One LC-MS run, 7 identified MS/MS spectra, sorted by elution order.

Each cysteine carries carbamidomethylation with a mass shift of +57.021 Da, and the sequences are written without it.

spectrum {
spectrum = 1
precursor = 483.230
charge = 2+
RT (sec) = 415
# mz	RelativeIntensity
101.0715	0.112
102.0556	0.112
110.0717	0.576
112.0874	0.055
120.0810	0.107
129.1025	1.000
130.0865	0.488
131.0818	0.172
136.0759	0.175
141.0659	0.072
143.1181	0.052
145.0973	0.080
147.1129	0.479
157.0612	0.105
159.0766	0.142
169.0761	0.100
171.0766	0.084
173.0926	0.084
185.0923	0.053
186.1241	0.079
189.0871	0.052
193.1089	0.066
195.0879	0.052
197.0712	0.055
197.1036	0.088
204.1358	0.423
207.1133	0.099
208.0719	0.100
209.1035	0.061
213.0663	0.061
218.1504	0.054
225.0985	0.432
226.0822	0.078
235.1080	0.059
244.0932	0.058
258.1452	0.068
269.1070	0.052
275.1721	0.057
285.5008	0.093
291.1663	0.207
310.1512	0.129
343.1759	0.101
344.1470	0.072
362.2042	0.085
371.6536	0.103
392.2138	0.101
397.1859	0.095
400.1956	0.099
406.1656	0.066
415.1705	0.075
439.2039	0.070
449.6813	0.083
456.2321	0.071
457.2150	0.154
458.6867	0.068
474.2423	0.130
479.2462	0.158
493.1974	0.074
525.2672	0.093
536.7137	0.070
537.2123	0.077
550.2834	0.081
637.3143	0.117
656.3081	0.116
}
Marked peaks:
147.1129,y(1) +K
218.1504,y(2) +A
275.1721,y(3) +G
362.2042,y(4) +S
525.2672,y(5) +Y
656.3081,y(6) +M
397.1859,y(7)++ +H
173.0926,b(2) +TA
310.1512,b(3) +H
129.1025,y(1)-H2O
130.0865,y(1)-NH3
258.1452,y(3)-NH3
145.0973,a(2)
110.0717,Imm-H
136.0759,Imm-Y
Best candidate: TAHMYSGAK [99%]
PTMs: none | Explained intensity: 41% | Measured neutral mass: 964.445 Da

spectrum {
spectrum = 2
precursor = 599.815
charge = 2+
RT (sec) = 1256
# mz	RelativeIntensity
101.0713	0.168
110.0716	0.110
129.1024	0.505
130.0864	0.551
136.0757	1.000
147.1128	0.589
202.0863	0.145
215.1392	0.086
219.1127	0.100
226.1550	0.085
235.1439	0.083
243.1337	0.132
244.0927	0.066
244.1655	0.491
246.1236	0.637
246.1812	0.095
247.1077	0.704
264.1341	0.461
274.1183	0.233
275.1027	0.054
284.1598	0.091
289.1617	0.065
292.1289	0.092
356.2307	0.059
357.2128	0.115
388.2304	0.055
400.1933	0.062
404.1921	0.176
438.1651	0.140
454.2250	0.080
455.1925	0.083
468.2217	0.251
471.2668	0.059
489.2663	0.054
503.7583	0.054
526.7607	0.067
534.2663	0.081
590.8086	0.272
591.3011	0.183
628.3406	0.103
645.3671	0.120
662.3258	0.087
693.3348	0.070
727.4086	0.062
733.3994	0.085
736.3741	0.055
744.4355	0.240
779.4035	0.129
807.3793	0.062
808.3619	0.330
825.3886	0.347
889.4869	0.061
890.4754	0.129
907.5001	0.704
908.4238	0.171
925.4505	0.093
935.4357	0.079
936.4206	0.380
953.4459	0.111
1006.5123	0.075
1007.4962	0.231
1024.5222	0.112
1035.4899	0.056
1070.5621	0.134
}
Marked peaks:
147.1128,y(1) +K
246.1812,y(2) +V
489.2663,y(4) +DQ
645.3671,y(5) +R
744.4355,y(6) +V
907.5001,y(7) +Y
1070.5621,y(8) +Y
292.1289,b(2) +QY
455.1925,b(3) +Y
825.3886,b(6) +VRD
953.4459,b(7) +Q
526.7607,b(8)++ +V
129.1024,y(1)-H2O
130.0864,y(1)-NH3
356.2307,y(3)-H2O
357.2128,y(3)-NH3
628.3406,y(5)-NH3
727.4086,y(6)-NH3
889.4869,y(7)-H2O
890.4754,y(7)-NH3
274.1183,b(2)-H2O
275.1027,b(2)-NH3
438.1651,b(3)-NH3
693.3348,b(5)-NH3
807.3793,b(6)-H2O
808.3619,b(6)-NH3
404.1921,b(6)-H2O++
935.4357,b(7)-H2O
936.4206,b(7)-NH3
468.2217,b(7)-H2O++
1035.4899,b(8)-NH3
101.0713,a(1)
264.1341,a(2)
925.4505,a(7)
590.8086,p-H2O++
591.3011,p-NH3++
244.0927,int. DQ
400.1933,int. RDQ
534.2663,int. YVRD
136.0757,Imm-Y
Best candidate: QYYVRDQVK [99%]
PTMs: none | Explained intensity: 68% | Measured neutral mass: 1197.615 Da

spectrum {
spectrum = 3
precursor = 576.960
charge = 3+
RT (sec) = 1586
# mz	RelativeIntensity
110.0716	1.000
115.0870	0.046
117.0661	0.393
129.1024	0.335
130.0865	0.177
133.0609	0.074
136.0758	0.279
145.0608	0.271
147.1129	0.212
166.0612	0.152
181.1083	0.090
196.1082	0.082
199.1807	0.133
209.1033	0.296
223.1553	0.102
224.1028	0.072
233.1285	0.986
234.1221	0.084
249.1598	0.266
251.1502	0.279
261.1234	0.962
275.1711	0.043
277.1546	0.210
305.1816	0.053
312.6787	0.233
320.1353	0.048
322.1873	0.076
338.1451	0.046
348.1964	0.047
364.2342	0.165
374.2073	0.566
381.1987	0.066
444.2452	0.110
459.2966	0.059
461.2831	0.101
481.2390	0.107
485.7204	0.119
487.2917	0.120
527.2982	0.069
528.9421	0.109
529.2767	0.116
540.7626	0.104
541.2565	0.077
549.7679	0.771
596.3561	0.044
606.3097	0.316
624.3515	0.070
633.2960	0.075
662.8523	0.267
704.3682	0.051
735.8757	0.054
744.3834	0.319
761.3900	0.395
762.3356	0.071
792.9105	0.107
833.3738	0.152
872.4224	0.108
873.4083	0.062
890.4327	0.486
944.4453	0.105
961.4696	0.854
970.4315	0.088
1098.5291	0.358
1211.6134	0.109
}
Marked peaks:
147.1129,y(1) +K
305.1816,y(3) +GT
461.2831,y(4) +R
704.3682,y(6) +NE
761.3900,y(7) +G
381.1987,y(7)++
890.4327,y(8) +E
961.4696,y(9) +A
481.2390,y(9)++
1098.5291,y(10) +H
549.7679,y(10)++
1211.6134,y(11) +I
606.3097,y(11)++
662.8523,y(12)++ +I
744.3834,y(13)++ +Y
792.9105,y(14)++ +P
528.9421,y(14)+++
145.0608,b(2) +GS
129.1024,y(1)-H2O
130.0865,y(1)-NH3
872.4224,y(8)-H2O
873.4083,y(8)-NH3
944.4453,y(9)-NH3
540.7626,y(10)-H2O++
541.2565,y(10)-NH3++
735.8757,y(13)-NH3++
224.1028,b(3)-H2O
117.0661,a(2)
181.1083,int. HA-CO
209.1033,int. HA
223.1553,int. IH-CO
233.1285,int. PY-CO
249.1598,int. YI-CO
251.1502,int. IH
261.1234,int. PY
277.1546,int. YI
320.1353,int. HAE-H2O
322.1873,int. IHA
338.1451,int. HAE
364.2342,int. IIH
374.2073,int. PYI
487.2917,int. PYII
527.2982,int. YIIH
624.3515,int. PYIIH
110.0716,Imm-H
136.0758,Imm-Y
529.2767,y(14)+++ 13C
Best candidate: GSPYIIHAEGNERGTK [99%]
PTMs: none | Explained intensity: 88% | Measured neutral mass: 1727.858 Da

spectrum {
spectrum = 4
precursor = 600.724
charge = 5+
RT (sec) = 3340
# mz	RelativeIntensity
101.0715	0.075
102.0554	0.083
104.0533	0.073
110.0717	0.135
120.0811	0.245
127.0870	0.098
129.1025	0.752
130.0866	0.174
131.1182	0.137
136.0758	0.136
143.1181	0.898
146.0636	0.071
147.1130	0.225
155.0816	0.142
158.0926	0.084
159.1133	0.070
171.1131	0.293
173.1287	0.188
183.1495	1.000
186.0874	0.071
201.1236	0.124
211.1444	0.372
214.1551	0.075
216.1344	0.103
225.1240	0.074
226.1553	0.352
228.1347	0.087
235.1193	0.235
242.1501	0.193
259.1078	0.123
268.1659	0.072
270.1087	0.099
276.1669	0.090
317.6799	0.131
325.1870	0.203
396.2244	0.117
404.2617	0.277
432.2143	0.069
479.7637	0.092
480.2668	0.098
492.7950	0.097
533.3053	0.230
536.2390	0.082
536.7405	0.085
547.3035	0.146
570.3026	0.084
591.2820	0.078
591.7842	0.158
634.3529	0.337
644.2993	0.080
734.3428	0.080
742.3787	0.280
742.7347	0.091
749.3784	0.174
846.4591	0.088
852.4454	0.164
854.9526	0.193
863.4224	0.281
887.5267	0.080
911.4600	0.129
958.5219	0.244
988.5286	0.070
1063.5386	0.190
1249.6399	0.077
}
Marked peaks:
147.1130,y(1) +K
404.2617,y(3) +TR
533.3053,y(4) +E
634.3529,y(5) +T
317.6799,y(5)++
749.3784,y(6) +D
863.4224,y(7) +N
432.2143,y(7)++
1063.5386,y(9) +SL
1249.6399,y(11) +SV
742.3787,y(13)++ +PH
854.9526,y(15)++ +PK
570.3026,y(15)+++
988.5286,y(18)++ +GPL
171.1131,b(2) +AV
268.1659,b(3) +P
129.1025,y(1)-H2O
130.0866,y(1)-NH3
143.1181,a(2)
270.1087,int. DGP
325.1870,int. PLN
396.2244,int. PLNA
101.0715,Imm-Q
102.0554,Imm-E
110.0717,Imm-H
Best candidate: AVPLNASKQDGPLPKPHSVSLNDTETRK [90%]
PTMs: none | Explained intensity: 48% | Measured neutral mass: 2998.584 Da

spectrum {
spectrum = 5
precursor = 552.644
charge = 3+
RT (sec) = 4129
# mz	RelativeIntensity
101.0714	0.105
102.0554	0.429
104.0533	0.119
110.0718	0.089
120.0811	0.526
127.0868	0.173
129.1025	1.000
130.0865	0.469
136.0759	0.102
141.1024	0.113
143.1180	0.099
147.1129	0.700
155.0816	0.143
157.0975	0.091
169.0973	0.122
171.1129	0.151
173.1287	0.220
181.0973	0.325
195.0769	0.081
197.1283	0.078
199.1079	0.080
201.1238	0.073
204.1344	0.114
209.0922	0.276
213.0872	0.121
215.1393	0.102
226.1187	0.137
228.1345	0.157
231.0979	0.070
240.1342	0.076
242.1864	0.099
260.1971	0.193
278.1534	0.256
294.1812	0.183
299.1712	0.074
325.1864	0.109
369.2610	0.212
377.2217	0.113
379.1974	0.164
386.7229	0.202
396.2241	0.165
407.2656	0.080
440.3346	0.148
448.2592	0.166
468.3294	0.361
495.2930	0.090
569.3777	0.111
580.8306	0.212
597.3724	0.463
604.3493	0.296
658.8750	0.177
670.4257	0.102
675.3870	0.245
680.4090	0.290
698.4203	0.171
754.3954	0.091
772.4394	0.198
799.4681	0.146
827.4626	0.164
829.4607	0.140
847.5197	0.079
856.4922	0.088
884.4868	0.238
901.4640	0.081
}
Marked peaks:
147.1129,y(1) +K
260.1971,y(2) +L
407.2656,y(3) +F
204.1344,y(3)++
847.5197,y(7)
580.8306,y(10)++ +NAQ
658.8750,y(12)++ +GV
129.1025,y(1)-H2O
130.0865,y(1)-NH3
242.1864,y(2)-H2O
209.0922,b(2)-H2O
379.1974,b(4)-H2O
102.0554,a(1)
199.1079,a(2)
101.0714,Imm-Q
120.0811,Imm-F
Best candidate: EPLGVNAQGRQVFLK [90%]
PTMs: none | Explained intensity: 38% | Measured neutral mass: 1654.910 Da
Probably co-isolated: RVLVETEGPAGVAVMK [z=3] - y(2) 278.1534, b(3) 369.2610, y(3) 377.2217, y(4) 448.2592, b(4) 468.3294, b(5) 597.3724, y(6) 604.3493, y(7) 675.3870, b(6) 698.4203, y(8) 772.4394, b(7) 827.4626, y(9) 829.4607, b(8) 884.4868

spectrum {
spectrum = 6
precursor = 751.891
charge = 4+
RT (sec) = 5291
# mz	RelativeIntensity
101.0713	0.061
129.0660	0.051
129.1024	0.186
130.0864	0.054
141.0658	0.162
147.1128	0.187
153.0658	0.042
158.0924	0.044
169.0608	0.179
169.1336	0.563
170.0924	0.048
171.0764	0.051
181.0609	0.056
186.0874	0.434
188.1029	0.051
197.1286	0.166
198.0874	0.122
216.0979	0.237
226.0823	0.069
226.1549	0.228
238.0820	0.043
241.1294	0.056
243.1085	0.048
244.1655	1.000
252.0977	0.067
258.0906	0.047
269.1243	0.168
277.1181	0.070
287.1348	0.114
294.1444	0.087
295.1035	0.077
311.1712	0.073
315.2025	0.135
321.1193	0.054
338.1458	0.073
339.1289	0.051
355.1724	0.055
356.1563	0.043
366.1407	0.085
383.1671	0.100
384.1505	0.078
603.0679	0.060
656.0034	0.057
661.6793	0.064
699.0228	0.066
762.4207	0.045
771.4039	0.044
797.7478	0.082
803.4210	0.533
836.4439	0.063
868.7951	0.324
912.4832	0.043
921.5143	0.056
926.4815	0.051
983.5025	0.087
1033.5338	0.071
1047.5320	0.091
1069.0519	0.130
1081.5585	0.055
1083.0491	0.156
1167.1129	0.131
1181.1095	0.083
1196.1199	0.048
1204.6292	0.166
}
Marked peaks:
147.1128,y(1) +K
244.1655,y(2) +P
315.2025,y(3) +A
921.5143,y(9)
762.4207,y(14)++
1204.6292,y(22)++
803.4210,y(22)+++
836.4439,y(23)+++ +V
868.7951,y(24)+++ +P
186.0874,b(2) +AN
287.1348,b(3) +T
129.1024,y(1)-H2O
130.0864,y(1)-NH3
226.1549,y(2)-H2O
1196.1199,y(22)-NH3++
169.0608,b(2)-NH3
269.1243,b(3)-H2O
383.1671,b(4)-H2O
384.1505,b(4)-NH3
158.0924,a(2)
169.1336,int. PV-CO
188.1029,int. NT-CO
197.1286,int. PV
198.0874,int. NT-H2O
216.0979,int. NT
243.1085,int. NQ
258.0906,int. PC
311.1712,int. NPV
101.0713,Imm-Q
Best candidate: ANTNPVPCGLTARETFPRTPPGINQAPK [90%]
PTMs: only the fixed ones | Explained intensity: 69% | Measured neutral mass: 3003.535 Da

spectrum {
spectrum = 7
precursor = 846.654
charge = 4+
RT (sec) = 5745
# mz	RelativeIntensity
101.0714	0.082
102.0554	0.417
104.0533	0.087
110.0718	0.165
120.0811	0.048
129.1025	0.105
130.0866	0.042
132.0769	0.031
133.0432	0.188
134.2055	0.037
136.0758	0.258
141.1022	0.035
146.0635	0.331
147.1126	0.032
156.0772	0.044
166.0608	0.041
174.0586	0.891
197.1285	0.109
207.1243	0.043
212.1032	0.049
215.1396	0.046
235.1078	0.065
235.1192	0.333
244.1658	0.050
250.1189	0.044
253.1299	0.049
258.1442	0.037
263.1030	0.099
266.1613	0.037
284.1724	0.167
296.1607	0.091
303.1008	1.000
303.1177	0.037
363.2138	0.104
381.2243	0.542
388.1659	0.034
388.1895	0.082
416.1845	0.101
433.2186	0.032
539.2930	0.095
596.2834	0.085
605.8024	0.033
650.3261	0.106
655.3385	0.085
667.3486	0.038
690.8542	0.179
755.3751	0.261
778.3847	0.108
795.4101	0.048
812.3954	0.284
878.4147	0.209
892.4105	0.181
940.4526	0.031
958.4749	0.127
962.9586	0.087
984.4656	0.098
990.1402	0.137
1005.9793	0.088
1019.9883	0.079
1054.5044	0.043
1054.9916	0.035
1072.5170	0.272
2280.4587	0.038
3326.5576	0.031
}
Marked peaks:
147.1126,y(1) +K
284.1724,y(2) +H
381.2243,y(3) +P
539.2930,y(5) +GT
667.3486,y(6) +Q
795.4101,y(7) +Q
958.4749,y(8) +Y
1072.5170,y(9) +N
990.1402,y(27)+++
174.0586,b(1) +[+42.0106]-M
303.1008,b(2) +E
416.1845,b(3) +I
962.9586,b(18)++
1019.9883,b(19)++ +N
129.1025,y(1)-H2O
130.0866,y(1)-NH3
266.1613,y(2)-H2O
363.2138,y(3)-H2O
650.3261,y(6)-NH3
778.3847,y(7)-NH3
1054.5044,y(9)-H2O
146.0635,a(1)
388.1895,a(3)
207.1243,int. PH-CO
235.1078,int. YA
235.1192,int. PH
258.1442,int. ASV
296.1607,int. PPT
388.1659,int. NCI
433.2186,int. PPTH
596.2834,int. PPTHY
101.0714,Imm-Q
102.0554,Imm-E
104.0533,Imm-M
110.0718,Imm-H
133.0432,Imm-C(cam)
136.0758,Imm-Y
Best candidate: [+42.0106]-MEIPPTHYAASRAASVAENCINYQQGTPHK [90%]
PTMs: acetylation on the N-terminus | Explained intensity: 74% | Measured neutral mass: 3382.587 Da

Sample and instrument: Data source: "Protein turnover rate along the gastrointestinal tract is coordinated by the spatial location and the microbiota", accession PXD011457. Sampled organism(s): Mus musculus. Digested with trypsin. Tandem mass spectra were obtained by HCD.